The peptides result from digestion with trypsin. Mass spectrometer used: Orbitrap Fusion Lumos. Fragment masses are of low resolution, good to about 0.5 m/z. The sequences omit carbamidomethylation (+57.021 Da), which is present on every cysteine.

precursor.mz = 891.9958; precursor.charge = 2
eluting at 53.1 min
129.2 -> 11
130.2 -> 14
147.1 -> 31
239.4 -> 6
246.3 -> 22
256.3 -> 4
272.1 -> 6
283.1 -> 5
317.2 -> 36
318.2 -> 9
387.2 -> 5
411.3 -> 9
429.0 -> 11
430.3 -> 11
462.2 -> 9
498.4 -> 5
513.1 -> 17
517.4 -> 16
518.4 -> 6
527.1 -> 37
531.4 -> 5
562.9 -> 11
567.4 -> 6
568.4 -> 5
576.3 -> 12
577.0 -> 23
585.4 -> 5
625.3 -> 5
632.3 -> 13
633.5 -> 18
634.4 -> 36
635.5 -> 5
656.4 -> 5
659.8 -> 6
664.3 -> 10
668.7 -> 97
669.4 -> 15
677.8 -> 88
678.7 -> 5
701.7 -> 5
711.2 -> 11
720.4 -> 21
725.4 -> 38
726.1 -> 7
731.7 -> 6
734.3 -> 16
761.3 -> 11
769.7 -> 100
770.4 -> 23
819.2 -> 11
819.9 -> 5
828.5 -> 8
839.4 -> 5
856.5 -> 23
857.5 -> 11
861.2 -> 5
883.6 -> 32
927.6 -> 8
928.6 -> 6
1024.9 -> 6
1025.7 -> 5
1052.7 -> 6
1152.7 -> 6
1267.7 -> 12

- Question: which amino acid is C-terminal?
  Lysine (K)

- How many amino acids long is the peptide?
  Residue count: 16.

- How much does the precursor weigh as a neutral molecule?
  1781.977 Da, calculated as (m/z − 1.00728) × 2.

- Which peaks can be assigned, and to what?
  y1 147.1, y2 246.3, y3 317.2, y5 517.4, y7 731.7, y9 927.6, b2 256.3, b4 531.4, b7 856.5, b9 1052.7, b9 2+ 527.1, b12 2+ 677.8, b13 2+ 734.3, b15 2+ 819.2, y1-NH3 130.2, b2-NH3 239.4, b7-NH3 839.4, a7 828.5, a1 or y1-H2O 129.2, y11 2+ or b10 2+ 576.3, y6 or b5 632.3, b14 2+ or b6 769.7, y5 iso1 518.4, b7 iso1 857.5

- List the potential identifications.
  {"RVFQTHSPVVDSIAVK": "almost certain"}

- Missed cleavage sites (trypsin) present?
  1: after R1.